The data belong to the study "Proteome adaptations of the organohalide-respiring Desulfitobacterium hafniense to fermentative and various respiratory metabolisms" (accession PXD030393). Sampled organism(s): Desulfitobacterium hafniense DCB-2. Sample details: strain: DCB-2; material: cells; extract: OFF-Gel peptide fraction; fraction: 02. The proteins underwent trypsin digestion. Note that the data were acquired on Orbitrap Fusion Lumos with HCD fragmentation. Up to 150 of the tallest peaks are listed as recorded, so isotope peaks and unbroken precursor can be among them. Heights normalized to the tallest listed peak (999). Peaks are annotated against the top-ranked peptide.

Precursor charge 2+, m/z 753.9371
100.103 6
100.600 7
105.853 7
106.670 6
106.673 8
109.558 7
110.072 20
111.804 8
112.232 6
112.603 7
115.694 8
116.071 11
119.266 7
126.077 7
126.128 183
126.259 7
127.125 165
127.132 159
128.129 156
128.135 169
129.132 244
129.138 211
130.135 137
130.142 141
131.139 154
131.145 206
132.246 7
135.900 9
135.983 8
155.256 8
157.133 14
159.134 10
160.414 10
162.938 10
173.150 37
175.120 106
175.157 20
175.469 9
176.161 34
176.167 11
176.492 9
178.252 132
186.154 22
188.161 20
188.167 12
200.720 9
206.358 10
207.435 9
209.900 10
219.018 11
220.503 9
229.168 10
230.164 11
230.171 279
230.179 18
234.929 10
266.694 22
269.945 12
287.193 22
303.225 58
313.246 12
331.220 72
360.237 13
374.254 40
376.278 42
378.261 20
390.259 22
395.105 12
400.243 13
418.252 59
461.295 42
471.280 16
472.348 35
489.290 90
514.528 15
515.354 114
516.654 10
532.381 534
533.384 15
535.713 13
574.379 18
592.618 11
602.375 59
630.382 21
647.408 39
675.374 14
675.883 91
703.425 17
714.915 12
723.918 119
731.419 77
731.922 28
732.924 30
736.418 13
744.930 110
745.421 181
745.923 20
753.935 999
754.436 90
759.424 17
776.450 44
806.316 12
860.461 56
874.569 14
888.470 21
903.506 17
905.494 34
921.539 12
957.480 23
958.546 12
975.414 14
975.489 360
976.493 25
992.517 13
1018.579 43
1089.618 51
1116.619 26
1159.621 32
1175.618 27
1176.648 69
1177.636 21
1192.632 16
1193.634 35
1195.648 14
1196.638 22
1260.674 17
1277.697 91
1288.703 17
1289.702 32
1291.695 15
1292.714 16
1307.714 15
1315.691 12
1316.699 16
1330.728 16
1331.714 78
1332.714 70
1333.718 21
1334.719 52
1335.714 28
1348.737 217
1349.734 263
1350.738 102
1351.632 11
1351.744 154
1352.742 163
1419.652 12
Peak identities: 126.13 reporter ion, 127.13 reporter ion, 127.13 reporter ion, 128.13 reporter ion, 128.14 reporter ion, 129.13 reporter ion, 129.14 reporter ion, 130.14 reporter ion, 130.14 reporter ion, 131.14 reporter ion, 131.15 reporter ion, 175.12 y1, 230.17 cleaved tag, 303.23 a1, 331.22 b1, 390.26 a2, 400.24 b2-H2O, 418.25 b2, 461.30 a3, 471.28 b3-H2O, 489.29 b3, 515.35 y2-NH3, 532.38 y2, 533.38 y2+i, 574.38 a4, 602.38 b4, 630.38 y3-NH3, 647.41 y3, 703.43 a5, 731.42 b5, 744.93 prec-H2O²⁺, 745.42 prec-NH3²⁺, 745.92 prec-NH3²⁺+i, 753.94 prec²⁺, 754.44 prec²⁺+i, 759.42 y4-NH3, 776.45 y4, 860.46 b6, 888.47 y5-NH3, 905.49 y5, 957.48 b7-H2O, 975.49 b7, 976.49 b7+i, 1018.58 y6, 1089.62 y7, 1159.62 y8-NH3, 1176.65 y8
Sequences that fit: {"(+229.16)-TSALEEDK(+229.16)R": "99%"}
PTMs: a TMT 6/10/11-plex tag on the N-terminus and a TMT 6/10/11-plex tag on K8; Calculated monoisotopic mass: 1505.8455 Da; Mass error: +9.4 ppm; Bonds covered: 8 of 8; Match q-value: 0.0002; Protein: Multifunctional fusion protein (secD, B8FQU8); Location: 520-528; Neutral mass: 1505.860 Da; Residues whose order the peaks leave open: none